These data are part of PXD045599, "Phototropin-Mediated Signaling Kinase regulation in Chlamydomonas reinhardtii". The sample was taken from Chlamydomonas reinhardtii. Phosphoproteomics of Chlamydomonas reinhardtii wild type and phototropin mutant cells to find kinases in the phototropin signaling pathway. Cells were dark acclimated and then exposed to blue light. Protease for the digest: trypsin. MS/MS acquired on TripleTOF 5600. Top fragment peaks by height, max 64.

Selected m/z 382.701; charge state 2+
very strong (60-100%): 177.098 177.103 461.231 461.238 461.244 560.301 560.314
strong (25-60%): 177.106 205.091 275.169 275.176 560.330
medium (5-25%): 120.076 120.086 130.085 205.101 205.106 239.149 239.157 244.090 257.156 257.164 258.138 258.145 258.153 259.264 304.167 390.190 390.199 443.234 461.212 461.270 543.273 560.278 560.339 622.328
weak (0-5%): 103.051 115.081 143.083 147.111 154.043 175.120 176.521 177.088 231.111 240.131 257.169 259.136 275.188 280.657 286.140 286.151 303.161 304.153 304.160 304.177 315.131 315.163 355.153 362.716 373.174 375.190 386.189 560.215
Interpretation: GFVADQK
P(correct): 95%
Chemical formula: C34H53N9O11
Explained intensity: 33%
Species: Chlamydomonas reinhardtii
Precursor neutral mass: 763.387 Da
Stretches of unproven order: G1-F2
Ions assigned: {"130.085": "y1-NH3", "147.111": "y1", "177.103": "a2", "258.145": "y2-NH3", "275.169": "y2", "280.657": "y5²⁺", "286.140": "VAD internal", "286.151": "b3-H2O", "304.167": "b3", "315.131": "ADQ internal", "373.174": "y3-NH3", "390.199": "y3", "461.238": "y4", "543.273": "y5-NH3", "560.301": "y5"}